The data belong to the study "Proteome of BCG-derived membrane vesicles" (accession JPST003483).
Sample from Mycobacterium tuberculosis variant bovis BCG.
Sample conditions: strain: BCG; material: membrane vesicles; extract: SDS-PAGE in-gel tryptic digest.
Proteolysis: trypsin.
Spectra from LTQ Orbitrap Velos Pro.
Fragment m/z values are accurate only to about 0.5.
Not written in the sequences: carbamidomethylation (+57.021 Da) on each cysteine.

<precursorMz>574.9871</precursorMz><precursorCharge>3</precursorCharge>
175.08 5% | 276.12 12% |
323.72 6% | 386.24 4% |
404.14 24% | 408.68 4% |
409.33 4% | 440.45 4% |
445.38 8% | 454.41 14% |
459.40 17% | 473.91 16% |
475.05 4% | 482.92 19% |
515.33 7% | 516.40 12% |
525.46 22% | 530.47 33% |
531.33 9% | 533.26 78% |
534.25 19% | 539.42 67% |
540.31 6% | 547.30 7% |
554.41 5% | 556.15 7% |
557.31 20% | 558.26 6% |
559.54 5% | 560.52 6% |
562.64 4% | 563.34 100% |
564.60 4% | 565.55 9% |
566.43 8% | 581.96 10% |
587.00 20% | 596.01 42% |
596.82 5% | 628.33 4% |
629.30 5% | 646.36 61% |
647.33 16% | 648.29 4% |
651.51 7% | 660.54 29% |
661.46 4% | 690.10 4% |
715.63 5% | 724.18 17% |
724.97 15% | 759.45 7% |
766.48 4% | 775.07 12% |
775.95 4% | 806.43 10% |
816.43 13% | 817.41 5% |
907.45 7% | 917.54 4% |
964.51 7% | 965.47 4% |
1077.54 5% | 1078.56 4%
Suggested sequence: QLHSLGGLTGLLEQTR
P(correct): 99%
PTMs: none | Bonds covered: 8 of 15 | Species: Mycobacterium tuberculosis | Measured neutral mass: 1721.939 Da | Stretches of unproven order: Q1-L8
Annotated peaks:
175.08 5% <y1> | 276.12 12% <y2> |
323.72 6% <y5++> | 386.24 4% <y3-H2O> |
404.14 24% <y3> | 408.68 4% <y7++> |
409.33 4% <unknown> | 440.45 4% <unknown> |
445.38 8% <unknown> | 454.41 14% <b9++> |
459.40 17% <y8++> | 473.91 16% <b10-H2O++> |
475.05 4% <unknown> | 482.92 19% <b10++> |
515.33 7% <y4-H2O> | 516.40 12% <unknown> |
525.46 22% <unknown> | 530.47 33% <b11-H2O++> |
531.33 9% <unknown> | 533.26 78% <y4> |
534.25 19% <y4 13C> | 539.42 67% <b11++> |
540.31 6% <unknown> | 547.30 7% <unknown> |
554.41 5% <unknown> | 556.15 7% <unknown> |
557.31 20% <unknown> | 558.26 6% <unknown> |
559.54 5% <unknown> | 560.52 6% <unknown> |
562.64 4% <unknown> | 563.34 100% <unknown> |
564.60 4% <unknown> | 565.55 9% <unknown> |
566.43 8% <unknown> | 581.96 10% <unknown> |
587.00 20% <b12-H2O++> | 596.01 42% <b12++> |
596.82 5% <unknown> | 628.33 4% <y5-H2O> |
629.30 5% <unknown> | 646.36 61% <y5> |
647.33 16% <y5 13C> | 648.29 4% <unknown> |
651.51 7% <unknown> | 660.54 29% <b13++> |
661.46 4% <unknown> | 690.10 4% <unknown> |
715.63 5% <unknown> | 724.18 17% <unknown> |
724.97 15% <unknown> | 759.45 7% <y6> |
766.48 4% <unknown> | 775.07 12% <b15++> |
775.95 4% <unknown> | 806.43 10% <b8> |
816.43 13% <y7> | 817.41 5% <y7 13C> |
907.45 7% <b9> | 917.54 4% <y8> |
964.51 7% <b10> | 965.47 4% <b10 13C> |
1077.54 5% <b11> | 1078.56 4% <b11 13C>